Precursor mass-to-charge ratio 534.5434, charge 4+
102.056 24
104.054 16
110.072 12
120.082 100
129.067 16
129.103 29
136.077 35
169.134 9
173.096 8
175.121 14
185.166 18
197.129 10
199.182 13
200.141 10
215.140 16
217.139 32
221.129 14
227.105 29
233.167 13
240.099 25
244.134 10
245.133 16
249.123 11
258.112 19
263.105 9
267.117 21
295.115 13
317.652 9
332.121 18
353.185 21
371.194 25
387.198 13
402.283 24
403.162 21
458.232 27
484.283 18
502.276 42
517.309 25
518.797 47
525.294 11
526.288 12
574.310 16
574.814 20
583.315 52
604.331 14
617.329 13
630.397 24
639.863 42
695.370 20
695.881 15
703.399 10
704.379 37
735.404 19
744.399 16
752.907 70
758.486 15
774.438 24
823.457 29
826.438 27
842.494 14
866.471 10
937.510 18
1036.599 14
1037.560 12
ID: EQIIFPEIEYDKIDKVR [secure, 99%]
Modifications: none
Mass error: +6.3 ppm
Cleavages seen: 13 of 16
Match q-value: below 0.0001
Species: Acididesulfobacillus acetoxydans
Stretches of unproven order: E1-Q2, Y10-D11, K15-V16
Peak identities:
* 175.121 = y1
* 402.283 = y3
* 517.309 = y4
* 630.397 = y5
* 758.486 = y6
* 518.797 = y8²⁺
* 583.315 = y9²⁺
* 639.863 = y10²⁺
* 704.379 = y11²⁺
* 752.907 = y12²⁺
* 502.276 = y12³⁺
* 826.438 = y13²⁺
* 258.112 = b2
* 371.194 = b3
* 484.283 = b4
* 574.310 = y9-H2O²⁺
* 695.370 = y11-H2O²⁺
* 744.399 = y12-NH3²⁺
* 240.099 = b2-H2O
* 353.185 = b3-H2O
* 102.056 = a1
* 227.105 = internal PE
* 120.082 = imm. F
* 136.077 = imm. Y
* 574.814 = y9-H2O²⁺+i

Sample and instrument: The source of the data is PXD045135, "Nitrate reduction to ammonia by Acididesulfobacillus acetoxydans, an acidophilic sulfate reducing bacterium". Taxon: Acididesulfobacillus acetoxydans. The sample: strain: DSM 29876; material: cells; medium: anoxic basal medium with glycerol and yeast extract; time: mid-exponential phase; treatment: nitrate as electron acceptor (20 mM nitrate). Proteolysis was carried out with trypsin. Peptides were fragmented with HCD and the spectra were recorded on Orbitrap Exploris 480.